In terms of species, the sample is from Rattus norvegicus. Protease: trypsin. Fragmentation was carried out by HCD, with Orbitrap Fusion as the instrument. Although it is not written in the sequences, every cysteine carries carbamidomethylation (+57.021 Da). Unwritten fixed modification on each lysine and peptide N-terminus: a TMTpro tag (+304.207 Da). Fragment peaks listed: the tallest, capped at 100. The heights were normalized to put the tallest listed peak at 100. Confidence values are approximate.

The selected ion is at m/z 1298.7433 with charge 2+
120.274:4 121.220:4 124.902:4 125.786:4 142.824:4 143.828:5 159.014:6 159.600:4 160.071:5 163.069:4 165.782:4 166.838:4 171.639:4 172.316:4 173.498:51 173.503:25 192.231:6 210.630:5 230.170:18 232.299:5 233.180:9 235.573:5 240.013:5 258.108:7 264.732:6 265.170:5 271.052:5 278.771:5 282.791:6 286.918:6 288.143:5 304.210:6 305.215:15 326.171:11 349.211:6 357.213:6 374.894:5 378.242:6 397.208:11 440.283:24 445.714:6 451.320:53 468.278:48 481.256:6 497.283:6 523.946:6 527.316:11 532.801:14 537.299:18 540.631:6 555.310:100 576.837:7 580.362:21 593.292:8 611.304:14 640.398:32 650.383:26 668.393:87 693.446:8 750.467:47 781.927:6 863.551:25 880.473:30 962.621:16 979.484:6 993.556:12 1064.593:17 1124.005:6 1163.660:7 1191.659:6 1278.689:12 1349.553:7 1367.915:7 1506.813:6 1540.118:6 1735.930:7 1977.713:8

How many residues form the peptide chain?
Residue count: 18.

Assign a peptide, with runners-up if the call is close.
1) YSIPDLAVDVEQVIGLEK (99%)

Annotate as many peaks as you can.
258.11 -> EQ internal | 305.22 -> whole tag | 326.17 -> IPD internal | 397.21 -> PDLA internal | 440.28 -> a1 | 451.32 -> y1 | 468.28 -> b1 | 527.32 -> a2 | 537.30 -> b2-H2O | 555.31 -> b2 | 580.36 -> y2 | 611.30 -> PDLAVD internal | 640.40 -> a3 | 650.38 -> b3-H2O | 668.39 -> b3 | 693.45 -> y3 | 750.47 -> y4 | 863.55 -> y5 | 880.47 -> b5 | 962.62 -> y6 | 993.56 -> b6 | 1064.59 -> b7 | 1163.66 -> b8 | 1278.69 -> b9 | 1506.81 -> b11

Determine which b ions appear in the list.
b1, b2, b3, b5, b6, b7, b8, b9 and b11.